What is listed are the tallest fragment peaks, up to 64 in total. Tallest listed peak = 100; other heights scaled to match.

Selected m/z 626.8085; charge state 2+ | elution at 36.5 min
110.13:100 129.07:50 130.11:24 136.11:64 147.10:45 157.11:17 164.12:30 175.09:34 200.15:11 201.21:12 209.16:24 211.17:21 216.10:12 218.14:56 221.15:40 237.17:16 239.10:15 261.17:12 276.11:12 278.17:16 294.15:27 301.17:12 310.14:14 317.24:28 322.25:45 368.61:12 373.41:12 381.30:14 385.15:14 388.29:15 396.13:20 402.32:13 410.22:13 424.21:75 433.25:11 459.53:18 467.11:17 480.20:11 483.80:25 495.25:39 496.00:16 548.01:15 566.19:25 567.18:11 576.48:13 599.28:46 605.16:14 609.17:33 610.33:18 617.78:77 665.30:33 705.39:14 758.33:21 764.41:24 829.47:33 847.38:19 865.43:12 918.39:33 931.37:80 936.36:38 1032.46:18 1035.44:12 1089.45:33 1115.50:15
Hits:
1. [+26.0157]-HGTPEQSAMIR	tentative
Peak annotations: 110.13: imm(H), 931.37: y8, 617.78: parent-H2O^2+, 136.11: a1, 322.25: b3, 221.15: b2, 175.09: y1, 1089.45: y10, 164.12: b1, 294.15: a3, 1032.46: y9, 157.11: y1-H2O, 705.39: y6

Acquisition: Origin (species): Salmonella phage SPN3US. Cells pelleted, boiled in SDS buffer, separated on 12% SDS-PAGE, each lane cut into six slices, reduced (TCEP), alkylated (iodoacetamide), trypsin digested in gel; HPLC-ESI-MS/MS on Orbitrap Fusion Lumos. The sample: material: cells; medium: M9CA medium with glucose. The proteins were cleaved with trypsin. The mass spectrometer was Orbitrap Fusion Lumos. MS2 resolution: low (0.5 m/z tolerance).